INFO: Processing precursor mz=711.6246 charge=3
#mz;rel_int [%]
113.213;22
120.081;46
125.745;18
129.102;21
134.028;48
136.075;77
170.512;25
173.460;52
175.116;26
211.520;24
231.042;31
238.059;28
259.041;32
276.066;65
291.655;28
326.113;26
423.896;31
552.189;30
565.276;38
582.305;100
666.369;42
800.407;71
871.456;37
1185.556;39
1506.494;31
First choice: C(+58.01)NYNC(+58.01)PHANEAAFPFYR - 0.90
Modifications: carboxymethylation on C1 and carboxymethylation on C5
Calculated monoisotopic mass: 2131.8516 Da
Source protein: CCN family member 1 (CCN1, O00622)
Position in protein: 355-371
Assigned peaks:
Imm-F 120.08
a1 134.03
Imm-Y 136.08
y1 175.12
b2-NH3 259.04
b2 276.07
y4^2 291.66
y4-NH3 565.28
y4 582.31
y6 800.41
y7 871.46
y10 1185.56

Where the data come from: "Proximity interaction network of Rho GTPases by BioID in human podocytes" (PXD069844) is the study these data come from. The sample was prepared from Homo sapiens. Sample details: material: immortalized podocytes, streptavidin pulldown. Peptides were generated by digestion with trypsin. The spectra were recorded on Orbitrap Fusion.